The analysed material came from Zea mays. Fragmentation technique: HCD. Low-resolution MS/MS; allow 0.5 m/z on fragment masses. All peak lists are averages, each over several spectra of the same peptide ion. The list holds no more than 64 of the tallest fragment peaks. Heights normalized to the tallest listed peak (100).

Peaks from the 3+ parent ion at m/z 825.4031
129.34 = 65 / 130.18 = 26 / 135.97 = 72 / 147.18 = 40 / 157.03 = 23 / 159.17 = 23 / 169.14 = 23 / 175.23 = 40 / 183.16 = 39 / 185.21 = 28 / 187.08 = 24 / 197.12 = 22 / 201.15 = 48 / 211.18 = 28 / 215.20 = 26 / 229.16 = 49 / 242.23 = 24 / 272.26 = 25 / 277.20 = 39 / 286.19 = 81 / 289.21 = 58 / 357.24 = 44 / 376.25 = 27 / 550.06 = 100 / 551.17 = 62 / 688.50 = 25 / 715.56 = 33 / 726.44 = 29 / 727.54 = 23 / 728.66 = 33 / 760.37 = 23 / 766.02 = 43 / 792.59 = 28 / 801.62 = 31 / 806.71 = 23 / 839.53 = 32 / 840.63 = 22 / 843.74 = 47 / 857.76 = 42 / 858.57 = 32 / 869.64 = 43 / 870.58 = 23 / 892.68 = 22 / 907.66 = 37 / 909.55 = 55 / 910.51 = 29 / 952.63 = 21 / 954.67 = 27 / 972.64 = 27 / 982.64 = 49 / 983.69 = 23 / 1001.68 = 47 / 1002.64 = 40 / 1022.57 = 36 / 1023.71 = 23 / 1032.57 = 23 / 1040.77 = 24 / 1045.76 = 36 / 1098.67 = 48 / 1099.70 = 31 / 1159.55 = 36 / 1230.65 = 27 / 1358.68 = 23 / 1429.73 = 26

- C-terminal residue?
  R, arginine.

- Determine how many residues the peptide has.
  Peptide length = 24 residues.

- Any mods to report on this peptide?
  No.

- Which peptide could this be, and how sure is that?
  VEGVFEVLATAGAAHLGGEDFDNR, probability 0.99

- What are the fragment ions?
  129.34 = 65 ? / 130.18 = 26 ? / 135.97 = 72 ? / 147.18 = 40 ? / 157.03 = 23 ? / 159.17 = 23 ? / 169.14 = 23 ? / 175.23 = 40 y1 / 183.16 = 39 ? / 185.21 = 28 ? / 187.08 = 24 ? / 197.12 = 22 ? / 201.15 = 48 a2 / 211.18 = 28 b2-H2O / 215.20 = 26 ? / 229.16 = 49 b2 / 242.23 = 24 ? / 272.26 = 25 y2-NH3 / 277.20 = 39 ? / 286.19 = 81 b3 / 289.21 = 58 y2 / 357.24 = 44 ? / 376.25 = 27 ? / 550.06 = 100 ? / 551.17 = 62 ? / 688.50 = 25 ? / 715.56 = 33 y14 2+ / 726.44 = 29 ? / 727.54 = 23 ? / 728.66 = 33 ? / 760.37 = 23 b7 / 766.02 = 43 y15 2+ / 792.59 = 28 y16-H2O 2+ or y23 3+ / 801.62 = 31 y16 2+ / 806.71 = 23 ? / 839.53 = 32 ? / 840.63 = 22 ? / 843.74 = 47 ? / 857.76 = 42 y17 2+ / 858.57 = 32 ? / 869.64 = 43 ? / 870.58 = 23 ? / 892.68 = 22 ? / 907.66 = 37 y18 2+ / 909.55 = 55 y8 / 910.51 = 29 y8 isotope / 952.63 = 21 ? / 954.67 = 27 ? / 972.64 = 27 ? / 982.64 = 49 ? / 983.69 = 23 ? / 1001.68 = 47 ? / 1002.64 = 40 ? / 1022.57 = 36 y9 / 1023.71 = 23 y9 isotope / 1032.57 = 23 ? / 1040.77 = 24 ? / 1045.76 = 36 y20 2+ / 1098.67 = 48 b11-H2O / 1099.70 = 31 b11-H2O isotope / 1159.55 = 36 y10 / 1230.65 = 27 y11 / 1358.68 = 23 y13 / 1429.73 = 26 y14

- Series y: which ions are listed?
  y1, y2, y8, y9, y10, y11, y13, y14, y15, y16, y17, y18 and y20.